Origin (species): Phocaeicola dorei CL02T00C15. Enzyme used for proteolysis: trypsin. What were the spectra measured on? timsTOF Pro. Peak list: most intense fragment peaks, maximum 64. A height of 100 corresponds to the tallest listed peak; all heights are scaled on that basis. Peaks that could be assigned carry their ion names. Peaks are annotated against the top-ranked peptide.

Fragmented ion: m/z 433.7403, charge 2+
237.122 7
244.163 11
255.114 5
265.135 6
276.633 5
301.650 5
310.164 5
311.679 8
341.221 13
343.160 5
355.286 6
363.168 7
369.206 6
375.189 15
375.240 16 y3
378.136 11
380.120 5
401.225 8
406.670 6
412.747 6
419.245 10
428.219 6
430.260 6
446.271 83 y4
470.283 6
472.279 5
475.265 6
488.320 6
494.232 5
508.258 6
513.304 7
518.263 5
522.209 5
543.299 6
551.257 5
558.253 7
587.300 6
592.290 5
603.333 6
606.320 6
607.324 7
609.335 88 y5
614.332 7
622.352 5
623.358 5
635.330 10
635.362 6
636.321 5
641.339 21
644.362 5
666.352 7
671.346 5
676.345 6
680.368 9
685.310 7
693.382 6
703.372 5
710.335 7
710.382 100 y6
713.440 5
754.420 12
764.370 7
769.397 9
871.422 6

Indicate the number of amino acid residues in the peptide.
8 residues long.

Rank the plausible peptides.
GVTYATVR
Conf.: strong

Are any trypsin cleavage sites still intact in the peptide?
None were missed.

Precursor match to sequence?
Calc. m/z 433.7402, error +0.3 ppm.